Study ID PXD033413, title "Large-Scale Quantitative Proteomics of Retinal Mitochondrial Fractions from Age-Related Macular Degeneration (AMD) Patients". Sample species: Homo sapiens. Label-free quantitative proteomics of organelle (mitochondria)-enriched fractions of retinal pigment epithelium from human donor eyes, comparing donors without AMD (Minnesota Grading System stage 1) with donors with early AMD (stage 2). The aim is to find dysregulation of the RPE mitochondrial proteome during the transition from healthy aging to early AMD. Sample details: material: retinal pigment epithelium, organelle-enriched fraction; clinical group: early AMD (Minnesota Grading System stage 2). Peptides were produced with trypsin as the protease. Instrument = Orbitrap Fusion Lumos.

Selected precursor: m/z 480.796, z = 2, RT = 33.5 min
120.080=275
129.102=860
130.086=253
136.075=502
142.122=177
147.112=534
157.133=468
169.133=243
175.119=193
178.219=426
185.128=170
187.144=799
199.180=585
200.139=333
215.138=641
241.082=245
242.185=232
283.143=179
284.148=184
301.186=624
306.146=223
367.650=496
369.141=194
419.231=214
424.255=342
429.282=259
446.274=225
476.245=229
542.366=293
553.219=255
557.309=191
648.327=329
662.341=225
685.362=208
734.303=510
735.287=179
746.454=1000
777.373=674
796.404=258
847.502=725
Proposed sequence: ITGFLKPGK (prob. 0.99)
Modified residues: none
Elemental formula: C46H77N11O11
Explained intensity: 49%
Organism: Homo sapiens
Observed mass: 959.577 Da
Peak assignments: 120.08 is immonium F | 129.10 is y1-H2O | 130.09 is y1-NH3 | 147.11 is y1 | 187.14 is a2 | 215.14 is b2 | 301.19 is y3 | 306.15 is internal TGF | 419.23 is b4 | 424.26 is y8^2 | 429.28 is y4 | 446.27 is internal GFLK | 542.37 is y5 | 746.45 is y7 | 847.50 is y8